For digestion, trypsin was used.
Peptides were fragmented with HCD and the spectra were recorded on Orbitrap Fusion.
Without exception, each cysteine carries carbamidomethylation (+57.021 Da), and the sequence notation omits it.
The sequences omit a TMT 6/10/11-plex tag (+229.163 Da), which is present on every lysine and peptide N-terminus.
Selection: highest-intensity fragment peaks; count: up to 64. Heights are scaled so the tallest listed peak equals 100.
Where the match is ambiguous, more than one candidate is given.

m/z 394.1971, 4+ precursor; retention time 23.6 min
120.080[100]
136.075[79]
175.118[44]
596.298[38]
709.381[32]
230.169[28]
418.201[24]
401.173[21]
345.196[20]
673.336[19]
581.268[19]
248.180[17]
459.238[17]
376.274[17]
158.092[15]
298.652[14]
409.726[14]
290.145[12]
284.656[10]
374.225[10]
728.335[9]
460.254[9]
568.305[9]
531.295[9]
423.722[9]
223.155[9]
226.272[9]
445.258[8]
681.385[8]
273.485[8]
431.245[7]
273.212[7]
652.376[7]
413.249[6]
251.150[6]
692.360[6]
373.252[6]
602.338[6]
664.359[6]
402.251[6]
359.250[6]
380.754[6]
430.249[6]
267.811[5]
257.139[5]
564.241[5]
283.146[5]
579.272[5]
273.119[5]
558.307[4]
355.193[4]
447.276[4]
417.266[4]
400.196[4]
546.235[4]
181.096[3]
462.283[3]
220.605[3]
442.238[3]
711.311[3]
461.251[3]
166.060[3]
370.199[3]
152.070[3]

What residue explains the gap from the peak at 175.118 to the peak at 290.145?
With a residue mass of 115.027, aspartate (D) matches the gap of 115.027.

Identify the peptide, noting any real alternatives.
DNHLHFYQDR - 0.99

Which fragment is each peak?
120.080 imm(F), 136.075 imm(Y), 158.092 y1-NH3, 175.118 y1, 223.155 internal HL-CO, 230.169 whole tag, 251.150 internal HL, 273.119 y2-NH3, 290.145 y2, 298.652 b3++, 345.196 b1, 355.193 b4++, 400.196 y3-H2O, 401.173 y3-NH3, 418.201 y3, 423.722 b5++, 431.245 a2, 459.238 b2, 564.241 y4-NH3, 568.305 a3, 579.272 b3-NH3, 581.268 y4, 596.298 b3, 681.385 a4, 692.360 b4-NH3, 709.381 b4, 711.311 y5-NH3, 728.335 y5

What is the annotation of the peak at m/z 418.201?
m/z 418.201 represents y3, namely the last 3 residues (QDR), charge 1+.

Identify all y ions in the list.
y1, y2, y3, y4 and y5.